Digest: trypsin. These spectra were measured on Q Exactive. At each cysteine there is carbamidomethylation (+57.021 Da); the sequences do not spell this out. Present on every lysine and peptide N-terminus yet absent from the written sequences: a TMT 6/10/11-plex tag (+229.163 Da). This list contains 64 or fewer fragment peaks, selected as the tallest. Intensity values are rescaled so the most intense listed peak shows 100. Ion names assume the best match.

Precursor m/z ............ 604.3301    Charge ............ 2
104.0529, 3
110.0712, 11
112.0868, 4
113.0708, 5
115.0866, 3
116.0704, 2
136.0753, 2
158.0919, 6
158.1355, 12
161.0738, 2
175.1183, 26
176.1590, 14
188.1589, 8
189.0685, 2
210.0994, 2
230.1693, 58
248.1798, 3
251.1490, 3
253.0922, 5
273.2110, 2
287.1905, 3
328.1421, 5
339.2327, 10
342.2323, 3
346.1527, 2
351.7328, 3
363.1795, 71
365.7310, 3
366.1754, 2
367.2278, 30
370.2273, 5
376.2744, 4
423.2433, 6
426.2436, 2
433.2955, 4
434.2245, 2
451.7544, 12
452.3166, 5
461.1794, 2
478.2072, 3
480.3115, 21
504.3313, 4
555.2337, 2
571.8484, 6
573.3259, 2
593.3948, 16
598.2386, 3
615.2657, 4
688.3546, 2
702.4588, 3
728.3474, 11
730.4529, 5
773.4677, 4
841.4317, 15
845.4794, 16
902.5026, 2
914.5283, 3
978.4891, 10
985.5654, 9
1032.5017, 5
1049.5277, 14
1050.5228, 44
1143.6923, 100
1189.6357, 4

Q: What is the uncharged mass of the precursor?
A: 1206.646 Da [(m/z − 1.00728) × 2].

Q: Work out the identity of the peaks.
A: Imm-M = 104.05, Imm-H = 110.07, Imm-R-NH3 = 112.09, y1-NH3 = 158.09, GM-CO internal = 161.07, y1 = 175.12, GM internal = 189.07, cleaved tag = 230.17, LH internal = 251.15, HD internal = 253.09, a1 = 339.23, y3-NH3 = 346.15, y3 = 363.18, b4++ = 365.73, LHD internal = 366.18, b1 = 367.23, b5++ = 423.24, b6++ = 451.75, a2 = 452.32, y4-NH3 = 461.18, y4 = 478.21, b2 = 480.31, b3 = 593.39, y5-NH3 = 598.24, y5 = 615.27, a4 = 702.46, y6 = 728.35, b4 = 730.45, y7 = 841.43, b5 = 845.48, b6 = 902.50

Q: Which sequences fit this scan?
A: HILHDGMR - 0.99

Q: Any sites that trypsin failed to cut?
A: None present.

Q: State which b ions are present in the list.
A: b1, b2, b3, b4, b5 and b6.